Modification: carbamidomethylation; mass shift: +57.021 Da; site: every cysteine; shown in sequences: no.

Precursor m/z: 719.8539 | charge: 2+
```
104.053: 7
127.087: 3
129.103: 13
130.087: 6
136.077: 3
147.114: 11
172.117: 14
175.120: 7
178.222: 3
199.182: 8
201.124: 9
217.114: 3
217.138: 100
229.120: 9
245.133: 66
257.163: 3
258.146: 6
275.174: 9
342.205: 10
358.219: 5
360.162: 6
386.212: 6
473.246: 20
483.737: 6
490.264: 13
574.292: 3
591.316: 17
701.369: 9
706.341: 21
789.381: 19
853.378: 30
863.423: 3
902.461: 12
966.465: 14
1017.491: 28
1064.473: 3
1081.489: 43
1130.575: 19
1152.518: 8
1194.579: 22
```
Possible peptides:
1. MLIDIM[+15.9949]DTSQQK, 99%
Mods: oxidation on M6
Chemical formula: C59H103N15O22S2
Monoisotopic mass: 1437.6844 Da
Mass error: +6.2 ppm
Share of listed intensity explained: 89%
Observed mass: 1437.693 Da
Assignments: [(104.053, "Imm-M"), (129.103, "y1-H2O"), (130.087, "y1-NH3"), (147.114, "y1"), (201.124, "internal ID-CO"), (217.138, "a2"), (229.120, "internal ID"), (245.133, "b2"), (257.163, "y2-H2O"), (258.146, "y2-NH3"), (275.174, "y2"), (342.205, "internal LID"), (358.219, "b3"), (386.212, "y3-NH3"), (473.246, "b4"), (483.737, "y8^2"), (490.264, "y4"), (574.292, "y5-NH3"), (591.316, "y5"), (706.341, "y6"), (789.381, "y7-CH4SO"), (853.378, "y7"), (902.461, "y8-CH4SO"), (966.465, "y8"), (1017.491, "y9-CH4SO"), (1064.473, "y9-NH3"), (1081.489, "y9"), (1130.575, "y10-CH4SO"), (1194.579, "y10")]

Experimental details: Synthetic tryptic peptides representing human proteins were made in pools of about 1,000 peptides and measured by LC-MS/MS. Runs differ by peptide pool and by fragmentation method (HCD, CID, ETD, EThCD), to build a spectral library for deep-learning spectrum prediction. Sample details: run type: standard; material: synthetic tryptic peptide pool. Fragmentation by HCD; spectra measured on Orbitrap Fusion ETD. The sample consists of synthetic peptides.